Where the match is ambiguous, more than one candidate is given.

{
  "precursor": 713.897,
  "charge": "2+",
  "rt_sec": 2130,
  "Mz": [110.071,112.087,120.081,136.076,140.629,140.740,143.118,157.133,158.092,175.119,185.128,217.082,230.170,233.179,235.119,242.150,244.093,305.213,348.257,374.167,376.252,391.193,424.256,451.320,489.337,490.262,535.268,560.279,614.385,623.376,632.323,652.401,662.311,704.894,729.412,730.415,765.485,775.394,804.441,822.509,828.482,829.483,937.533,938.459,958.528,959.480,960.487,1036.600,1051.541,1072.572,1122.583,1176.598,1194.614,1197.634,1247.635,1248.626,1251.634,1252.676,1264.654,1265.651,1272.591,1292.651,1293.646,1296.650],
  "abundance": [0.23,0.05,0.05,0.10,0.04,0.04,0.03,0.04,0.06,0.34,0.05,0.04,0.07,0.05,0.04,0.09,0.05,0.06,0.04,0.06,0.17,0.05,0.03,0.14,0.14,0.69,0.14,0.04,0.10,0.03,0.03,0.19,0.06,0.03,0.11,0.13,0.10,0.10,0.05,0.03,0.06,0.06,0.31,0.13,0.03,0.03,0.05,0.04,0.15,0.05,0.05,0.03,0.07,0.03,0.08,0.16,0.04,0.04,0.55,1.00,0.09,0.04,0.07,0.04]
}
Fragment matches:
ion	m/z
y1 +R	175.119
y3 +SE	391.193
y4 +V	490.262
y6 +GD	662.311
y7 +L	775.394
y8 +Y	938.459
y9 +L	1051.541
b1 +(tmtpro)-A	376.252
b2 +L	489.337
b3 +Y	652.401
b4 +L	765.485
b5 +G	822.509
b6 +D	937.533
b7 +V	1036.600
b9 +SE	1252.676
y1-NH3	158.092
y3-NH3	374.167
a1	348.257
prec-H2O++	704.894
imm. R-NH3	112.087
imm. Y	136.076
cleaved tag	305.213
Peptide: (tmtpro)-ALYLGDVSER
Match probability: 99%
Modifications: a TMTpro tag on the N-terminus
Formula: C57[13C]7H104N14[15N]2O20
Monoisotopic mass: 1425.7788 Da
Cleavages seen: 8 of 9
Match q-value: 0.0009
Protein: Coatomer subunit alpha (Copa, Q8CIE6)
Measured neutral mass: 1425.779 Da
Order not shown by the fragments: S8-E9

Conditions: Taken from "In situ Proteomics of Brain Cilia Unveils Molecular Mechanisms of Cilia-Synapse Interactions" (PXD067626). This sample is of Mus musculus origin. Sample conditions: extract: streptavidin-enriched biotinylated proteins; fraction: fraction 4. Digest: trypsin. MS/MS fragmentation: HCD.